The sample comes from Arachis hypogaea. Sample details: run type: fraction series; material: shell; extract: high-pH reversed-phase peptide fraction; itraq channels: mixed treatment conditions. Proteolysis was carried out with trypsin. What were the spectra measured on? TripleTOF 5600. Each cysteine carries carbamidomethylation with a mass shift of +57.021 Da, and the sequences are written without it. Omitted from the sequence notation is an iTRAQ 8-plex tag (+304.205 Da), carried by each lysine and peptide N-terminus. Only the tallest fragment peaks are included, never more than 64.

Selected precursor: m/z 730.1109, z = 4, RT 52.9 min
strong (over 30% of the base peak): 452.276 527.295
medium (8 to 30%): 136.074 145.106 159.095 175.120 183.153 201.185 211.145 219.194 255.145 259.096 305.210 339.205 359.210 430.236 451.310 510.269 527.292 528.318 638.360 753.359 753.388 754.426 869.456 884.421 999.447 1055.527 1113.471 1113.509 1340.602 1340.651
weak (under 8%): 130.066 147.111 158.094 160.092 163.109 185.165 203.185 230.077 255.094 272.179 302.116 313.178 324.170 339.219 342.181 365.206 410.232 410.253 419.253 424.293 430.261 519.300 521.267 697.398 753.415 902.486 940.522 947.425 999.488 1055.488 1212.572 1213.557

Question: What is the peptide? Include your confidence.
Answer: FWDMDNVQPLQAIDADGGLPASPR (very strong)

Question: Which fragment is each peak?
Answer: 158.094 (y1-NH3) | 175.120 (y1) | 211.145 (internal PL) | 230.077 (internal DN) | 255.145 (y2-NH3) | 302.116 (internal WD) | 339.205 (internal QPL) | 342.181 (y3-NH3) | 359.210 (y3) | 424.293 (a1) | 430.236 (y4) | 452.276 (b1) | 510.269 (y5-NH3) | 527.295 (y5) | 638.360 (b2) | 697.398 (y7) | 753.388 (b3) | 754.426 (y8) | 869.456 (y9) | 884.421 (b4) | 999.447 (b5) | 1055.527 (y11) | 1113.509 (b6) | 1212.572 (b7) | 1340.602 (b8)

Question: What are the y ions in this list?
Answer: y1, y3, y4, y5, y7, y8, y9 and y11.

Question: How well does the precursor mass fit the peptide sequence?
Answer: The calculated m/z comes out at 730.1169, for an error of -8.2 ppm.